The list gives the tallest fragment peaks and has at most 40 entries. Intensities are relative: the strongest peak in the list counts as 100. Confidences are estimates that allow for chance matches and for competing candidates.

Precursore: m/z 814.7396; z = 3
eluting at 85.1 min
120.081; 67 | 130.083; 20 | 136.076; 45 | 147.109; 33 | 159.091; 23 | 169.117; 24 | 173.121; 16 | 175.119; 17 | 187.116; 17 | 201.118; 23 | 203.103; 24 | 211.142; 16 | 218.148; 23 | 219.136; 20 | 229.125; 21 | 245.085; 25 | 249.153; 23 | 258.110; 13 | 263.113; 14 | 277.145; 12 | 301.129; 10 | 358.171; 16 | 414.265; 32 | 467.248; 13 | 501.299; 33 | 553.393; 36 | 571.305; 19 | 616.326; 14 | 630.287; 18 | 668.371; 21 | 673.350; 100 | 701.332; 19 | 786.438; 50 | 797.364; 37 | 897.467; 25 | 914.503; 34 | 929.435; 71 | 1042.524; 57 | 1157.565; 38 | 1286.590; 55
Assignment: YHSEIADLLDELEQLGDSPVAK
Conf.: near certain
Other contenders: none close
PTMs: none | Molecular formula: C107H168N26O39 | Matched intensity: 54% | Cleavages seen: 14 of 21 | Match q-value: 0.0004
Fragment assignments: imm(Y) 136.08, y2 218.15, int(EQ) 258.11, b2 301.13, y4 414.27, y5 501.30, y6 616.33, b5 630.29, y7 673.35, b6 701.33, y8 786.44, y9-NH3 897.47, y9 914.50, b8 929.44, b9 1042.52, b10 1157.57, b11 1286.59

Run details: For digestion, trypsin was used.